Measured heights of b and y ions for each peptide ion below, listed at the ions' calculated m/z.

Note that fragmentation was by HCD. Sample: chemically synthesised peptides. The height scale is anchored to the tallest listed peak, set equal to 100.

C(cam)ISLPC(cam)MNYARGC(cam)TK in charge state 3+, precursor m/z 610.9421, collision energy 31
147.113 8 y1
274.122 8 b2
361.154 7 b3
630.768 7 y10++
679.294 100 y11++
735.836 7 y12++
779.352 31 y13++
969.457 3 y8
1100.498 4 y9
1260.528 2 y10
1357.581 4 y11

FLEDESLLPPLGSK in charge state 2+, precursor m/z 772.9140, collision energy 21
147.113 1 y1
234.145 1 y2
261.160 10 b2
291.166 6 y3
390.202 5 b3
404.250 1 y4
501.303 3 y5
505.229 4 b4
598.356 100 y6
634.272 6 b5
642.838 3 y12++
699.380 1 y13++
711.440 18 y7
721.304 4 b6
824.524 6 y8
834.388 11 b7
911.556 10 y9
947.472 26 b8
1040.599 3 y10
1044.525 1 b9
1141.578 1 b10
1155.626 6 y11
1254.662 1 b11
1284.668 7 y12
1311.683 1 b12
1397.752 1 y13
1398.715 1 b13

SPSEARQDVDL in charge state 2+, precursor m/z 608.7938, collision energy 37
132.102 27 y1
185.092 55 b2
247.129 36 y2
272.124 10 b3
346.197 1 y3
378.685 2 b7++
401.167 5 b4
436.199 24 b8++
485.733 1 b9++
543.247 4 b10++
565.278 9 y10++
628.305 8 b6
745.384 10 y6
756.363 4 b7
816.421 38 y7
871.390 100 b8
945.464 28 y8
970.459 15 b9
1032.496 98 y9
1085.486 31 b10
1129.548 6 y10

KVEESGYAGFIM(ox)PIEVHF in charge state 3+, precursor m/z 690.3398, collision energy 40
166.086 33 y1
228.171 5 b2
303.145 100 y2
357.213 46 b3
402.214 13 y3
531.256 12 y4
630.309 12 b6
644.340 10 y5
741.393 36 y6
793.373 14 b7
864.410 6 b8
921.424 34 y16++
921.431 34 b9
1068.500 23 b10

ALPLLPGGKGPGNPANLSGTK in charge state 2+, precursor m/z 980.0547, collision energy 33
147.113 4 y1
185.128 10 b2
248.160 6 y2
282.181 58 b3
305.182 10 y3
392.214 12 y4
395.265 83 b4
505.298 9 y5
508.349 18 b5
619.341 9 y6
677.857 8 y15++
726.384 60 y16++
782.926 12 y17++
787.431 37 y8
887.994 30 y19++
901.474 5 y9
1055.548 21 y11
1112.569 27 y12
1240.664 6 y13
1354.707 9 y15
1451.760 100 y16

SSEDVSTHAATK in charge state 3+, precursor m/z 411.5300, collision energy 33
147.113 43 y1
175.071 52 b2
248.160 27 y2
264.150 21 y5++
304.114 1 b3
314.674 11 y6++
319.198 22 y3
358.190 38 y7++
390.235 45 y4
407.725 16 y8++
419.141 3 b4
465.238 14 y9++
527.294 45 y5
529.759 3 y10++
628.341 32 y6
715.373 100 y7
814.442 18 y8
929.469 19 y9

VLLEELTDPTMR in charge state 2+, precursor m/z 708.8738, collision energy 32
175.119 8 y1
213.160 59 b2
306.159 1 y2
326.244 11 b3
407.207 1 y3
455.286 6 b4
504.260 100 y4
584.329 5 b5
602.798 1 y10++
619.287 16 y5
659.340 1 y11++
697.413 1 b6
720.334 38 y6
833.419 29 y7
962.461 39 y8
1091.504 38 y9
1204.588 33 y10
1317.672 3 y11

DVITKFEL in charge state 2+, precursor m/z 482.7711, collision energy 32
132.102 28 y1
215.103 84 b2
261.145 3 y2
328.187 6 b3
375.723 6 y6++
408.213 18 y3
429.234 5 b4
536.308 58 y4
557.329 1 b5
637.356 100 y5
704.398 5 b6
750.440 66 y6
833.440 6 b7

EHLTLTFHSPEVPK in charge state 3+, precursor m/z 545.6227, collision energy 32
147.113 12 y1
244.166 100 y2
267.109 50 b2
285.168 2 y5++
343.234 12 y3
380.193 20 b3
397.214 17 y7++
470.748 5 y8++
481.241 14 b4
490.253 7 b8++
521.272 9 y9++
533.769 5 b9++
569.329 30 y5
577.814 10 y10++
582.296 5 b10++
594.325 4 b5
628.338 21 y11++
646.817 20 b11++
656.361 32 y6
684.880 24 y12++
695.372 8 b6
696.351 9 b12++
793.420 15 y7
842.441 5 b7
940.489 4 y8
979.500 1 b8
1041.536 6 y9
1066.532 3 b9
1154.620 1 y10
1255.668 1 y11
1292.627 1 b11

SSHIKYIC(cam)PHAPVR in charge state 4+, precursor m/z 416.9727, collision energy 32
175.071 10 b2
175.119 43 y1
186.124 25 y3++
221.642 3 y4++
274.187 13 y2
277.157 6 b7+++
277.158 6 b5++
290.172 27 y5++
312.130 32 b3
338.698 24 y6++
358.690 7 b6++
371.240 100 y3
408.538 8 b10+++
418.713 22 y7++
425.214 15 b4
442.277 56 y4
475.255 9 y8++
497.606 9 y12+++
526.617 9 y13+++
553.309 3 b5
556.787 19 y9++
579.336 20 y5
612.303 7 b10++
620.835 17 y10++
676.389 59 y6
836.420 22 y7
949.504 8 y8
1112.567 6 y9